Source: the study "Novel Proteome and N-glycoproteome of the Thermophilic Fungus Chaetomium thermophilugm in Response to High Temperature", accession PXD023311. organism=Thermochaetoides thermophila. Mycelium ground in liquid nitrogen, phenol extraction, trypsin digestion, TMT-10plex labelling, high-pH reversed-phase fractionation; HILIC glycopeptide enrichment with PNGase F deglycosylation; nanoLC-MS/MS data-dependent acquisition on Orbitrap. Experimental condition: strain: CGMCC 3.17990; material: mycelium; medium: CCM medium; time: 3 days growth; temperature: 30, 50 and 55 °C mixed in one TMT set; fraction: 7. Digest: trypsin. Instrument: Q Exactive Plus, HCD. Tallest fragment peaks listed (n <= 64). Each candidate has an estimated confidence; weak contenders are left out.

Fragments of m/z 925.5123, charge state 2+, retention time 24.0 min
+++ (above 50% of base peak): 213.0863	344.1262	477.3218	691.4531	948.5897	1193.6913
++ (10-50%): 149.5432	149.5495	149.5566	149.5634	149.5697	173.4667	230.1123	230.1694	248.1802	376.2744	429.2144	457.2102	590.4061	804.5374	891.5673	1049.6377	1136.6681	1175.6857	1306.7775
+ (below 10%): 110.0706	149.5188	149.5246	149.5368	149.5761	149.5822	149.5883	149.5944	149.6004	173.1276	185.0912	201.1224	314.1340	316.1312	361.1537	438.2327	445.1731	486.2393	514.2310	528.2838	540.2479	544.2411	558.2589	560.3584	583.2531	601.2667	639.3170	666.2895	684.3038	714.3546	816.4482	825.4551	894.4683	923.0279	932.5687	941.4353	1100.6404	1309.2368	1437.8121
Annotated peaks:
| m/z | ion |
|---|---|
| 376.2744 | y1 +K[TMT6plex] |
| 477.3218 | y2 +T |
| 590.4061 | y3 +I |
| 691.4531 | y4 +T |
| 804.5374 | y5 +I |
| 891.5673 | y6 +S |
| 948.5897 | y7 +G |
| 1049.6377 | y8 +T |
| 1136.6681 | y9 +S |
| 1193.6913 | y10 +G |
| 1306.7775 | y11 +L |
| 1437.8121 | y12 +M |
| 825.4551 | y14++ +PD |
| 201.1224 | b2 +VT |
| 544.2411 | b5 +PDM |
| 1175.6857 | y10-H2O |
| 816.4482 | y14-H2O++ |
| 639.3170 | b6-H2O |
| 941.4353 | b10-H2O |
| 173.1276 | a2 |
| 185.0912 | int PD-CO |
| 213.0863 | int PD |
| 314.1340 | int TPD |
| 344.1262 | int PDM |
| 445.1731 | int TPDM |
| 457.2102 | int PDML |
| 514.2310 | int PDMLG |
| 601.2667 | int PDMLGS |
| 230.1694 | intact tag |
Peptide: VTPDMLGSTGSITITK[TMT6plex]
P(correct): 0.99
PTMs: a TMT 6/10/11-plex tag on K16
Backbone bonds with an ion: 13 of 15
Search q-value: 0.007
Protein match: Mitochondrial heat shock protein 60-like protein (CTHT_0006080, G0RYB3)
Residues: 338-353
Species: Chaetomium thermophilum
Neutral mass: 1849.010 Da
Order not fixed by the main ion series: V1-T2, P3-D4